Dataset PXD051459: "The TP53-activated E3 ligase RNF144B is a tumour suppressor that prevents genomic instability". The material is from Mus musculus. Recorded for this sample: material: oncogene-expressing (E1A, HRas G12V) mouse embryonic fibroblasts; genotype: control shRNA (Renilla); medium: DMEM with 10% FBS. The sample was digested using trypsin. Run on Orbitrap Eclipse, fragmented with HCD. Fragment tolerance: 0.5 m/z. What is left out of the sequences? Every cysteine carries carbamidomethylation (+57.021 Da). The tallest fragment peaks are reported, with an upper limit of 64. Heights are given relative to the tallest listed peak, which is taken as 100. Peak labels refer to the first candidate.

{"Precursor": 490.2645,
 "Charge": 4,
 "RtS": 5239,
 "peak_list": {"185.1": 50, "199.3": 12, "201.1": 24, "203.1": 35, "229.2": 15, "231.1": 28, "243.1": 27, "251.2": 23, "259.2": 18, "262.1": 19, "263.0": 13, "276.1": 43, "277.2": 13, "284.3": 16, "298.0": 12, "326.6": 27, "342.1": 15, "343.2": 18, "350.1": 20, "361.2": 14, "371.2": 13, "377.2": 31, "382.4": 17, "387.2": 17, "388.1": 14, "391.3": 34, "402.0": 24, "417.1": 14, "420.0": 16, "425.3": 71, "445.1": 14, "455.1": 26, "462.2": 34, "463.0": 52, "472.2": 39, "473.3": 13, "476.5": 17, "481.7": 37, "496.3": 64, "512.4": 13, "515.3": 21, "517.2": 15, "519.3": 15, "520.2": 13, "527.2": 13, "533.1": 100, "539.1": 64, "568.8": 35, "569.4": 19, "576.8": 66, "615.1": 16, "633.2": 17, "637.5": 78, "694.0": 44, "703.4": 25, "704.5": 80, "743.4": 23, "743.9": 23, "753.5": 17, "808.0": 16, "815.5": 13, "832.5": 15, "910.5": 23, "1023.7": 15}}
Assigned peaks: 387.2: y3; 515.3: y4; 391.3: y6^2; 910.5: y7; 1023.7: y8; 512.4: y8^2; 342.1: y8^3; 568.8: y9^2; 637.5: y10^2; 425.3: y10^3; 694.0: y11^2; 463.0: y11^3; 743.4: y12^2; 496.3: y12^3; 808.0: y13^2; 539.1: y13^3; 576.8: y14^3; 231.1: b2; 455.1: b4-18; 203.1: a2
Match: DDLEVIHLIEEHQLVR
Confidence: very high, 99%
Mods: none | Chemical formula: C86H140N24O28 | Calculated monoisotopic mass: 1957.0269 Da | Mass error: +1.0 ppm | Cleavages seen: 11 of 15 | Taxon: Mus musculus | Neutral mass: 1957.029 Da | Residues whose order the peaks leave open: E11-H12, L14-R16